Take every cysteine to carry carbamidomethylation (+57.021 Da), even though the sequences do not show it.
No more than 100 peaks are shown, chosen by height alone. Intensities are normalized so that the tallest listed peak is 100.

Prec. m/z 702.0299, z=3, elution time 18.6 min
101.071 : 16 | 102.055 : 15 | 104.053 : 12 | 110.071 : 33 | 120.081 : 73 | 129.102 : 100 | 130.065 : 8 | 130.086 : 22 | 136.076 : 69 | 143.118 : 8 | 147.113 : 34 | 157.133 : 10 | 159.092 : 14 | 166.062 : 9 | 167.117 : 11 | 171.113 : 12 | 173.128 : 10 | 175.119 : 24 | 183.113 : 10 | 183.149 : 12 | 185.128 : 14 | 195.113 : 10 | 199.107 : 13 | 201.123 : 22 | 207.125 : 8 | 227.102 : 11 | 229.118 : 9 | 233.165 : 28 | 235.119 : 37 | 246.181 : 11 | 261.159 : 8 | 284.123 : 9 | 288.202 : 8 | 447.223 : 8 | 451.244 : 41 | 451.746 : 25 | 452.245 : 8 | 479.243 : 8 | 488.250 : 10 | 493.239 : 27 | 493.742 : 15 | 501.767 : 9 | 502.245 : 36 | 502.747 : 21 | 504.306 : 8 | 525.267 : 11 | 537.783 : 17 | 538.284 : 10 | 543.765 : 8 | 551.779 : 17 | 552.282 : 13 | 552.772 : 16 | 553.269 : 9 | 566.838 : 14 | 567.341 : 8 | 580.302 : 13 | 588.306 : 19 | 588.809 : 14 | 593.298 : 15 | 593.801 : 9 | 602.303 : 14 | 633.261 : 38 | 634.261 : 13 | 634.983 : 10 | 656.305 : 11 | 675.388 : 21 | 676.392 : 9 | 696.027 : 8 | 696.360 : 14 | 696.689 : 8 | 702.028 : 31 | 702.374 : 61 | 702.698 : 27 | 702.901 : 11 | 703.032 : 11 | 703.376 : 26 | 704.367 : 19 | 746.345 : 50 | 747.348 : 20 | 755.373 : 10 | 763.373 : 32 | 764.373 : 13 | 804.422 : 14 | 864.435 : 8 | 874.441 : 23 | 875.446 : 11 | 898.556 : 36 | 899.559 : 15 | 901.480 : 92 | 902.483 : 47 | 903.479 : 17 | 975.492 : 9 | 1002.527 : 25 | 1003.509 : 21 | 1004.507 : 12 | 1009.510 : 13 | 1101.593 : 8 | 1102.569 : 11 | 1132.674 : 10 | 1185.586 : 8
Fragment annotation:
- 101.071: imm Q
- 102.055: imm E
- 104.053: imm M
- 129.102: y1-H2O
- 130.086: y1-NH3
- 136.076: imm Y
- 143.118: internal GL-CO
- 147.113: y1
- 171.113: internal GL
- 173.128: internal VT-CO
- 183.113: internal VT-H2O
- 199.107: internal TP
- 201.123: internal VT
- 227.102: internal PE
- 229.118: internal DL
- 246.181: y2
- 284.123: internal PEG
- 451.244: y8++
- 451.746: y8++ M+1
- 452.245: y8++ M+2
- 488.250: y4-NH3
- 493.239: b8-H2O++
- 493.742: b8-H2O++ M+1
- 501.767: y9++
- 502.245: b8++
- 502.747: b8++ M+1
- 525.267: internal PEGLQ
- 551.779: b9++
- 552.282: b9++ M+1
- 593.298: b10-H2O++
- 593.801: b10-H2O++ M+1
- 602.303: b10++
- 633.261: b5
- 634.261: b5 M+1
- 656.305: internal PEGLQM
- 675.388: y6
- 676.392: y6 M+1
- 696.027: precursor-H2O+++
- 696.360: precursor-NH3+++
- 696.689: precursor-NH3+++ M+1
- 702.028: precursor+++
- 746.345: b6
- 747.348: b6 M+1
- 804.422: y7
- 864.435: b15++
- 874.441: b7
- 875.446: b7 M+1
- 901.480: y8
- 902.483: y8 M+1
- 903.479: y8 M+2
- 1002.527: y9
- 1101.593: y10
- 1185.586: b10-H2O
Best match: [Gln->pyro-Glu]-QSYRDLKEVTPEGLQMVK
Chance of being right: 99%
Close rivals: n/a
Formula: C92H150N24O30S
Mass error: +0.4 ppm
Share of listed intensity explained: 58%
Cleavages seen: 11 of 17

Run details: The sample was sourced from Homo sapiens. Protein digestion was performed with trypsin. Fragmentation = HCD.